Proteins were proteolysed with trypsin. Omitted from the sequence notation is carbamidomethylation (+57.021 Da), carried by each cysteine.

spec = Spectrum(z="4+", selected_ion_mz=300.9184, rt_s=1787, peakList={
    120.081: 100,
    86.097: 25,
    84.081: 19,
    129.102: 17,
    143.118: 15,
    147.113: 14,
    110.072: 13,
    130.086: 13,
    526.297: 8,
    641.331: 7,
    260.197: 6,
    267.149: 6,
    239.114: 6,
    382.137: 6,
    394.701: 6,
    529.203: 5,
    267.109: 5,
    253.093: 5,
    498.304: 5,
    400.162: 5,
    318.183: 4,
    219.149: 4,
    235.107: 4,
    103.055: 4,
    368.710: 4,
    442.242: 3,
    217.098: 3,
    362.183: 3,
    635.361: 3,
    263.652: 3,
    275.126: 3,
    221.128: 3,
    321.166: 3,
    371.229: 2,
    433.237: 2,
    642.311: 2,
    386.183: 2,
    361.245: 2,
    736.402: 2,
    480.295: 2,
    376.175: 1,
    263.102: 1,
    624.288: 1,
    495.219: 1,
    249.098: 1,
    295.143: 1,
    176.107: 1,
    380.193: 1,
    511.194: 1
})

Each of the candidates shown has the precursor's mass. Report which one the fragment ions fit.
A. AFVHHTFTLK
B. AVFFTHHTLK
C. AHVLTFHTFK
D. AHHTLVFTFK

Select B (AVFFTHHTLK). The b and y ion matches total 5 for A, 9 for B, 1 for C and 1 for D.

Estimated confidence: 0.99
Interpreted peaks:
* 120.081 = imm(F)
* 86.097 = imm(L/I)
* 84.081 = imm(K-NH3)
* 129.102 = y1-H2O
* 143.118 = a2
* 147.113 = y1
* 110.072 = imm(H)
* 130.086 = y1-NH3
* 260.197 = y2
* 267.149 = int FF-CO
* 239.114 = int TH
* 498.304 = y4
* 318.183 = b3
* 368.710 = y6²⁺
* 442.242 = y7²⁺
* 635.361 = y5
* 275.126 = int HH
* 433.237 = y7-H2O²⁺
* 386.183 = int FTH
* 361.245 = y3
* 736.402 = y6
* 480.295 = y4-H2O
* 376.175 = int THH
* 295.143 = int FF